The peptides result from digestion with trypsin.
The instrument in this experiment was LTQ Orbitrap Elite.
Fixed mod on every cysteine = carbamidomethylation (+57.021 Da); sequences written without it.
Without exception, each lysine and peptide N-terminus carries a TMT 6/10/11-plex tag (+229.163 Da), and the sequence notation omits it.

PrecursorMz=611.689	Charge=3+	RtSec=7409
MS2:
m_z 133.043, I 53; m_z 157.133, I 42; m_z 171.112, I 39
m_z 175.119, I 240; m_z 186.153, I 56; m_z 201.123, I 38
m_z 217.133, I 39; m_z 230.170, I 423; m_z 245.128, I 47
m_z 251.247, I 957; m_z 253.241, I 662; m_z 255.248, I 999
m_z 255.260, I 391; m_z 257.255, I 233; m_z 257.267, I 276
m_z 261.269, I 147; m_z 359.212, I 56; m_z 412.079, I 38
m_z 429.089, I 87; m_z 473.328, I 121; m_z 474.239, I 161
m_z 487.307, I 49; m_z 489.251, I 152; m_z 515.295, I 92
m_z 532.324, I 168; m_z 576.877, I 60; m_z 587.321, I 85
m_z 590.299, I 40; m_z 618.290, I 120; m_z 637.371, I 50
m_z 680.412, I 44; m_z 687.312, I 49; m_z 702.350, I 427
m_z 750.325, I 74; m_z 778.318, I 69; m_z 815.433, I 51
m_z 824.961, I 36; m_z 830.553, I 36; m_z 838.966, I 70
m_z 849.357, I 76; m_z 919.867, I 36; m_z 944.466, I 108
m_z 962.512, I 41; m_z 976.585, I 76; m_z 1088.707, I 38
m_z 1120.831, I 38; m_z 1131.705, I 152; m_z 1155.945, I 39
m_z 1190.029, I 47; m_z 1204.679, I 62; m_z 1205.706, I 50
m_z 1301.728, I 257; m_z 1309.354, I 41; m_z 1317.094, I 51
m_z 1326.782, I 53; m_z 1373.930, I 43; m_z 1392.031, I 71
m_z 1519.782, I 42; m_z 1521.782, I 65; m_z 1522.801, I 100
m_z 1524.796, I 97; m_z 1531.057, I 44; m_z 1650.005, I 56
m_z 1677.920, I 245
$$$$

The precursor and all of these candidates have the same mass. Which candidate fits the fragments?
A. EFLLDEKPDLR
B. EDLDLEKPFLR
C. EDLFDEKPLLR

Pick B, EDLDLEKPFLR. Matched b and y ions per candidate: 2 for A, 10 for B and 5 for C.

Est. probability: 99%
Ions assigned: b4 = 702.350; intact tag = 230.170; b7 = 1301.728; y1 = 175.119; y4 = 532.324; b2 = 474.239; y7 = 1131.705; y4-17 = 515.295; b3 = 587.321; b1 = 359.212; b5 = 815.433; y9^2 = 680.412
Apparently also in the isolation window: GSDECAIESIAVAARPIPK, charge 4, m/z 611.34; its peaks: y2 = 473.328; b3 = 489.251; b4 = 618.290; b5 = 778.318; b6 = 849.357